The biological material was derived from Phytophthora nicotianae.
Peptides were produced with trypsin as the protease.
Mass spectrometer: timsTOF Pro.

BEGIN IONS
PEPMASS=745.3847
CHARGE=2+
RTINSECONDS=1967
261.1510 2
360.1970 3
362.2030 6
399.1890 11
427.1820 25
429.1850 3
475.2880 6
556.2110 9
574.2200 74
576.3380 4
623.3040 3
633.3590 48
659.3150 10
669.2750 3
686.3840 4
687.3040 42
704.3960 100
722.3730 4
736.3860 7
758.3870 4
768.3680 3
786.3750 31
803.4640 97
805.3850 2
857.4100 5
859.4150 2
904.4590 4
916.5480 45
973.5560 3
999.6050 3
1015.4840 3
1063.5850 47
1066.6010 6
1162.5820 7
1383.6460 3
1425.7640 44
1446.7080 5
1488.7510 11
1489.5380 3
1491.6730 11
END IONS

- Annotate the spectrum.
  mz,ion
704.3960,y7
803.4640,y8
574.2200,b5
633.3590,y6
1063.5850,y10
916.5480,y9
687.3040,b6
786.3750,b7
427.1820,b4
399.1890,a4
556.2110,b5-H2O
736.3860,prec-H2O++
362.2030,y3
475.2880,y4
857.4100,b8
576.3380,y5
722.3730,b7-CH4SO
686.3840,y7-H2O
1015.4840,b10
768.3680,b7-H2O
623.3040,b6-CH4SO
360.1970,int VM(ox)I

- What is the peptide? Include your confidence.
  (pyro)-QTDVM(ox)IVAGTLTNK (almost certain, 99%)

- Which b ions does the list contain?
  b4, b5, b6, b7, b8 and b10.

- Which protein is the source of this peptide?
  NADH dehydrogenase iron-sulfur protein 7 (AM587_10004775, A0A0W8DEY0), residues 151 to 164 (not unique: other genes encoding it, 10).